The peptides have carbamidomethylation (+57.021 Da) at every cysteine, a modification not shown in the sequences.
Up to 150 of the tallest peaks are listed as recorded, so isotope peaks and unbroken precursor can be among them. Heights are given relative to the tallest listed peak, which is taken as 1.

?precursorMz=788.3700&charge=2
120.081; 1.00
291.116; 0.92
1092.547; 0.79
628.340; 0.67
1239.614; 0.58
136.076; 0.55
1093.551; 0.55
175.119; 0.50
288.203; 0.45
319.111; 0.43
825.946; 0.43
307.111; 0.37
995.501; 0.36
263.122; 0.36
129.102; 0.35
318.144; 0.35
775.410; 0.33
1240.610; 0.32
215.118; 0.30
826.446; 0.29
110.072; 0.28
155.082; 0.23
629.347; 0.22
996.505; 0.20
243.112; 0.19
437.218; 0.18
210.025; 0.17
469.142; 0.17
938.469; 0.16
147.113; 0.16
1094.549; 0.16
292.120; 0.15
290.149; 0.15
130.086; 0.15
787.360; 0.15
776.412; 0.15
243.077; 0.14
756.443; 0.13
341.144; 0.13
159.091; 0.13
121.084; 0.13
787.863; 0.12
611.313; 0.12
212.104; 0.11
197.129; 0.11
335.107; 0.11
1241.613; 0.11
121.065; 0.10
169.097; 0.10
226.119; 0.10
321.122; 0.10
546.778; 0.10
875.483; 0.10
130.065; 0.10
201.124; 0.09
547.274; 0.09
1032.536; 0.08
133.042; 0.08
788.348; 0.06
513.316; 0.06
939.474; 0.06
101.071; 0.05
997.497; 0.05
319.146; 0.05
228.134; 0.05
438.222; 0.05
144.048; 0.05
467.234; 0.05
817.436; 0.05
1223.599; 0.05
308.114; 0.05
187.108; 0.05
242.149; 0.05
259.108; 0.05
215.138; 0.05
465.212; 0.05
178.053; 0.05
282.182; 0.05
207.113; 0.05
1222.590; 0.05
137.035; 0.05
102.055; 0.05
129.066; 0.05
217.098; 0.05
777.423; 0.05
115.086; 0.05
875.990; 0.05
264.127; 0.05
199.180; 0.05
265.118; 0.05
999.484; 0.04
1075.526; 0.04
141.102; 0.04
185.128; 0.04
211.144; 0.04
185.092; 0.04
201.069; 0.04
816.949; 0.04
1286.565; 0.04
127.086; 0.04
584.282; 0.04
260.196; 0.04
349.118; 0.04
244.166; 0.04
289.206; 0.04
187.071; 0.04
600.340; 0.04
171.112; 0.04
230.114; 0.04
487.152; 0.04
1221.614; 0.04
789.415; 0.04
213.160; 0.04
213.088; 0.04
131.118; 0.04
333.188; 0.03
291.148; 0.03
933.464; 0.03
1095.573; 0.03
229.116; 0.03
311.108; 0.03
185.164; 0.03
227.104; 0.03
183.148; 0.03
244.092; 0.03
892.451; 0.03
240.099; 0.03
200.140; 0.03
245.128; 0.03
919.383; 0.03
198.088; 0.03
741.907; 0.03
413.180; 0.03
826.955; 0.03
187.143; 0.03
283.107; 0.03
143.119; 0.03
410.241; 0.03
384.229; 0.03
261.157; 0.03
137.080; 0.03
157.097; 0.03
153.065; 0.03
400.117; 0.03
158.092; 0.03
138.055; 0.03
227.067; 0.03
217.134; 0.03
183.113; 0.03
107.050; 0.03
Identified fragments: E immonium at 102.055; F immonium at 120.081; F immonium 13C at 121.084; PG-CO internal at 127.086; Y immonium at 136.076; Y immonium 13C at 137.080; PG internal at 155.082; y(1)-NH3 at 158.092; y(1) at 175.119; PN internal at 212.104; FP-CO internal at 217.134; NE internal at 244.092; FP internal at 245.128; y(2) at 288.203; y(2) 13C at 289.206; PGY internal at 318.144; b(2)-H2O at 319.111; PGY internal 13C at 319.146; PNE internal at 341.144; YFPG internal at 465.212; y(9)++ at 546.778; y(9)++ 13C at 547.274; y(5)-NH3 at 611.313; y(5) at 628.340; y(5) 13C at 629.347; y(6) at 775.410; y(6) 13C at 776.412; y(7) at 938.469; y(7) 13C at 939.474; y(8) at 995.501; y(8) 13C at 996.505; y(9)-NH3 at 1075.526; y(9) at 1092.547; y(9) 13C at 1093.551; y(9) 13C2 at 1094.549; y(10)-H2O at 1221.614; y(10)-NH3 at 1222.590; y(10)-NH3 13C at 1223.599; y(10) at 1239.614; y(10) 13C at 1240.610; y(10) 13C2 at 1241.613
Rank 1: (+42.01)-MYFPGYFPNELR
Estimated confidence: 0.99
Elemental formula: C76H102N16O19S | Precursor error: +1.7 ppm | Matched intensity: 50% | Source protein: Izumo sperm-egg fusion protein 4 (IZUMO4, Q1ZYL8) | Precursor neutral mass: 1574.725 Da

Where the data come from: The biological material was derived from Homo sapiens. Conditions of this sample: material: ejaculated spermatozoa. For digestion, trypsin was used. Fragmentation used: HCD.